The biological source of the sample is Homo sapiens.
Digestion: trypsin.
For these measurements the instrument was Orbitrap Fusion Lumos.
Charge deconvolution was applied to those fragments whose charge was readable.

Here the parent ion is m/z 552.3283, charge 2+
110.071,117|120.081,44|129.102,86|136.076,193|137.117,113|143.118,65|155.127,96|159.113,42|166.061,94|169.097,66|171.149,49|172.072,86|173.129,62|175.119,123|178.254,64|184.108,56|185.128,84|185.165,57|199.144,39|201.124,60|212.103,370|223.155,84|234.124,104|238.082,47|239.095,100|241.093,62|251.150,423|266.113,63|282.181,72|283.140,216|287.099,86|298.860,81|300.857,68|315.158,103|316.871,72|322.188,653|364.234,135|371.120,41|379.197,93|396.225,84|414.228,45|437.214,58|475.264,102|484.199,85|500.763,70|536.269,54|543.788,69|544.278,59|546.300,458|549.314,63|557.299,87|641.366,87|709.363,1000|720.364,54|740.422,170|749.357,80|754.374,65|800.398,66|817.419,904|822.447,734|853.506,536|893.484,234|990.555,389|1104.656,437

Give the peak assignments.
110.071 [immonium H]; 137.117 [y1-18]; 155.127 [y1]; 223.155 [a2]; 251.150 [b2]; 315.158 [y2]; 364.234 [b3]; 414.228 [y3]; 475.264 [b8^2]; 740.422 [y6]; 853.506 [y7]; 990.555 [y8]

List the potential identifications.
LHIVQVVC[+57.0215]K[+8.0142] (prob. 0.99)

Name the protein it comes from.
Chloride intracellular channel protein 1 (CLIC1, O00299), residues 184 to 192.

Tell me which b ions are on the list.
b2, b3 and b8.

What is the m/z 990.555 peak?
The ion y8 accounts for m/z 990.555: the last 8 residues (HIVQVVCK), charge 1+.

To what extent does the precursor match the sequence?
Taking 552.3279 as the calculated m/z, the error equals +0.7 ppm.